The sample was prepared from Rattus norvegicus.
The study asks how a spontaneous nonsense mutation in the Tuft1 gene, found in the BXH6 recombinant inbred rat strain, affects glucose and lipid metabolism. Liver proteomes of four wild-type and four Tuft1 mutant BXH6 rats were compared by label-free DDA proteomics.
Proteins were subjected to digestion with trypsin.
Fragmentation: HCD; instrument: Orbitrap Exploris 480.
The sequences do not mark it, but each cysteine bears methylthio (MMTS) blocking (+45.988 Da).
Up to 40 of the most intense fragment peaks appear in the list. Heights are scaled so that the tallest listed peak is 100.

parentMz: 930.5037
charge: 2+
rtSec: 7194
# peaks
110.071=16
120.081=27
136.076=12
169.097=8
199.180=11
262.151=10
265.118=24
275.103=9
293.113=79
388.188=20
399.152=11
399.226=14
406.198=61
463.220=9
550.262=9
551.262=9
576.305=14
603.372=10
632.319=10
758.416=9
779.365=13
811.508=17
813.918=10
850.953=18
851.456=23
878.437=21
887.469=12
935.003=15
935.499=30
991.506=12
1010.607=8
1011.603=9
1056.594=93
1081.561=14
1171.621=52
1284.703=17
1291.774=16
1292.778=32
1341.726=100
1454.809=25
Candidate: EYLIGLDPENLTLLEK
Conf.: strong
Other candidates: -
Molecular formula: C85H138N18O28; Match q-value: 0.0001; Taxon: Rattus norvegicus; Observed mass: 1858.993 Da; Stretches of unproven order: E1-Y2, P8-L11, T12-K16
Peak identities:
136.08 → immonium Y
265.12 → a2
275.10 → b2-H2O
293.11 → b2
388.19 → b3-H2O
399.23 → internal-IGLD
406.20 → b3
576.31 → b5
603.37 → y5
1056.59 → y9
1171.62 → y10
1284.70 → y11
1341.73 → y12
1454.81 → y13